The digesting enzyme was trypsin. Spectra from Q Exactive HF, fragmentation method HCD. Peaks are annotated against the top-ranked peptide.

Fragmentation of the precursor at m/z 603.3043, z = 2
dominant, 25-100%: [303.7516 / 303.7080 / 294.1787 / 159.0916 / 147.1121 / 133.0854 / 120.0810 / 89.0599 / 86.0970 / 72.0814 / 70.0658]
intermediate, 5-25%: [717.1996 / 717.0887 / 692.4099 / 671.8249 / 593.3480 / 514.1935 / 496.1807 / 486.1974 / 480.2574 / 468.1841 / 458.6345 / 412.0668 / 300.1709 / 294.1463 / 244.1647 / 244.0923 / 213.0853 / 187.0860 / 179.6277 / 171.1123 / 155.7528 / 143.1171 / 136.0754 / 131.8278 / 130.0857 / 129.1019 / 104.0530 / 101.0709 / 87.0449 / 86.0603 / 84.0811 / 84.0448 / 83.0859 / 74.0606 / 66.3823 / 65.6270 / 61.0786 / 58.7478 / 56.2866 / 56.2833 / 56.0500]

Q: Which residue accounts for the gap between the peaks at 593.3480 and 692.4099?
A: The separation is 99.0619, consistent with valine (V) at residue mass 99.0684.

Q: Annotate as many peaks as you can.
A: [(86.0970, "immonium L/I"), (159.0916, "immonium W"), (72.0814, "immonium V"), (294.1787, "y2"), (120.0810, "immonium F"), (147.1121, "y1"), (129.1019, "y1-H2O"), (480.2574, "y3"), (74.0606, "immonium T"), (593.3480, "y4"), (486.1974, "a4"), (84.0811, "immonium K-NH3"), (300.1709, "internal LW"), (84.0448, "a1"), (130.0857, "y1-NH3"), (692.4099, "y5"), (496.1807, "b4-H2O"), (101.0709, "immonium Q"), (514.1935, "b4")]

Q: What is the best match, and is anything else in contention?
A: [Gln->pyro-Glu]-QDTWVLWFK
Reliability: almost certain, 99%